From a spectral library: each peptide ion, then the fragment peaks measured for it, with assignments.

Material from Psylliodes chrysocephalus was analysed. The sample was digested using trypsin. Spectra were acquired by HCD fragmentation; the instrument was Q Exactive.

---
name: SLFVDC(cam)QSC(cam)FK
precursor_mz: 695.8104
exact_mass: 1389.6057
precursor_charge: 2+
MZ: [102.0554,104.9244,110.0717,115.9319,120.0810,129.1023,130.0867,133.0430,136.0759,143.1179,147.1126,173.1284,175.1196,185.1651,187.1077,201.1234,203.0658,212.1030,215.1026,215.1394,219.1492,228.1336,233.1648,243.1339,247.1443,248.1431,251.1504,260.1955,261.1586,276.0650,294.1812,298.1390,303.1700,316.1514,329.1920,330.1847,348.1918,362.1690,404.1219,454.2115,480.7596,541.2439,595.7499,613.3396,651.2919,652.2762,665.8461,669.3021,673.3273,683.3438,812.3105,829.3341,869.4518,926.3530,927.3311,944.1376,944.3604,959.5052,960.5148,1001.4780,1043.4290,1074.5635,1130.5283,1190.4928]
intensity: [2,3,7,2,100,17,6,2,7,2,13,98,8,2,3,70,2,2,3,2,51,3,10,2,14,2,3,2,8,2,8,7,14,3,11,3,46,9,3,12,4,24,8,2,5,3,12,11,4,2,2,25,2,2,4,2,88,5,10,4,47,2,5,33]
ion: [null,null,null,null,"immonium F","y1-H2O","y1-NH3","immonium C(cam)",null,null,"y1","a2",null,null,"int VD-CO","b2",null,null,"int VD",null,"int FV-CO",null,"int LF-CO",null,"int FV",null,null,null,"int LF","int DC(cam)","y2",null,null,null,null,"b3-H2O","b3","int FVD","int DC(cam)Q","y3",null,"y4","y9++",null,"y5-H2O","y5-NH3",null,"y5",null,null,"y6-NH3","y6",null,"y7-H2O","y7-NH3",null,"y7",null,null,null,"y8",null,null,"y9"]
Chance of being right: 0.99

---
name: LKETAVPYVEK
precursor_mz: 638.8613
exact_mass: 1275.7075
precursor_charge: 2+
MZ: [89.0714,104.0536,110.0718,115.0870,129.1024,130.0862,131.1181,136.0760,147.1126,173.1285,183.1137,185.1292,201.1235,204.0799,215.0482,225.1235,226.1199,229.1179,232.0750,240.1352,242.1507,242.1870,244.0932,246.1813,249.0915,258.1456,261.1571,310.1767,325.1890,357.1767,358.1442,471.2940,491.2485,542.3309,562.2831,573.2877,575.2936,582.3137,590.3193,603.2994,613.3677,635.3404,675.3696,708.3450,774.4354,776.4318,778.3886,784.7320,793.4282,799.3673,846.4219,863.4577,873.5045,900.4166,906.5009,920.4854,930.5175,959.5045,1030.5361,1035.5184,1045.5510,1101.6172,1129.6038,1146.5513]
intensity: [26,8,5,8,100,21,43,14,49,42,12,8,52,27,25,26,12,15,43,7,45,13,11,23,8,8,11,11,10,8,12,72,12,21,28,17,30,14,11,8,22,28,21,8,31,16,8,7,11,8,8,12,8,11,9,18,7,8,27,91,50,8,14,9]
ion: [null,null,null,null,"y1-H2O","y1-NH3",null,"immonium Y","y1",null,null,null,null,null,null,null,null,null,null,null,null,"b2",null,null,null,"y2-H2O",null,null,null,null,null,null,null,null,null,null,null,"y10++",null,null,null,"y5",null,null,null,null,null,null,null,null,null,null,null,null,"y8",null,null,null,null,"y9",null,null,null,null]
Chance of being right: 0.99

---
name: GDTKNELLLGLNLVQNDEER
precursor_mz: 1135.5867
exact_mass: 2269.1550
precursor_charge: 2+
MZ: [175.1191,212.1399,230.1129,230.1500,304.1616,357.1763,384.1873,433.2046,470.2606,498.2283,499.2168,516.2401,548.2315,586.3199,598.3554,628.2561,645.2844,662.2738,699.4065,730.3768,740.3568,741.3394,758.3680,773.3062,790.3327,812.4849,826.4337,843.4565,853.4418,854.4281,871.4525,889.4011,939.5129,956.5408,966.5281,967.5165,984.5369,999.0391,1002.4835,1041.0551,1041.5548,1049.5610,1116.5288,1118.0723,1126.6082,1127.0759,1154.6425,1229.6118,1239.5807,1268.6758,1269.6223,1286.6344,1381.7587,1382.7096,1399.7178,1480.8326,1511.7968,1512.8019,1625.8871,1754.9332,1755.9138,1837.9265,1868.9796,1869.9520]
intensity: [8,4,4,7,9,6,8,14,5,4,5,9,5,3,3,3,15,12,4,5,5,7,20,4,25,5,4,5,6,7,26,16,3,5,4,6,30,5,12,4,9,27,32,3,9,29,10,16,5,4,5,100,5,4,63,6,6,42,21,11,6,4,17,10]
ion: ["y1","int TK-H2O",null,"int TK","y2","int NEL","b4-H2O","y3","int NELL","b5-H2O","b5-NH3","b5","y4",null,null,"b6-NH3","b6","y5",null,"a7","b7-H2O","b7-NH3","b7","y6-NH3","y6",null,null,"a8","b8-H2O","b8-NH3","b8","y7",null,"a9","b9-H2O","b9-NH3","b9","y17++","y8","y18-NH3++","b10","y18++","y9",null,null,"precursor-NH3++","b11","y10",null,"b12",null,"y11","b13",null,"y12","b14",null,"y13","y14","y15",null,null,"y16",null]
Chance of being right: 0.99

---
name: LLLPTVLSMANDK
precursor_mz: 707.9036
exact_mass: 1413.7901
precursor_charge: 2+
MZ: [120.0809,129.1022,136.0757,147.1125,159.0922,171.1127,173.1285,175.1190,181.0964,183.1132,199.1080,199.1804,200.1389,201.1232,211.1438,227.1753,228.1349,229.1183,270.1461,280.1649,286.1401,298.1760,312.1913,340.2590,355.1609,357.2138,373.1716,376.1821,383.2700,385.2066,411.2614,439.2677,447.2209,456.2119,456.2937,527.3311,529.2690,537.2657,538.2761,555.2751,572.2801,578.2601,594.8176,640.4147,665.2911,700.3732,727.4472,728.4506,778.3763,840.5296,841.5333,877.4424,929.4357,939.5954,940.6018,978.4899,988.4905,1041.6472,1057.5408,1058.5310,1075.5453,1092.6553,1128.6876,1188.6318]
intensity: [4,3,11,3,3,6,4,5,5,4,11,49,4,8,4,100,4,3,4,7,6,9,3,8,4,3,4,5,4,4,7,3,6,3,13,11,3,4,51,5,3,8,11,7,23,3,19,21,23,20,34,17,4,4,12,14,2,6,3,3,71,3,6,10]
ion: [null,"y1-H2O",null,"y1",null,"int PT-CO","int TV-CO",null,"int PT-H2O","int TV-H2O","int PT","a2",null,"int TV","int LP","b2",null,null,null,"int PTV-H2O",null,"int PTV","int LPT","b3",null,null,null,"y3",null,null,"int LPTV",null,"y4",null,null,null,"y10-H2O++",null,"y10++",null,null,"y5","y11++",null,"y6",null,null,null,"y7",null,null,"y8",null,null,null,"y9",null,null,"y10-H2O",null,"y10",null,null,"y11"]
Chance of being right: 0.99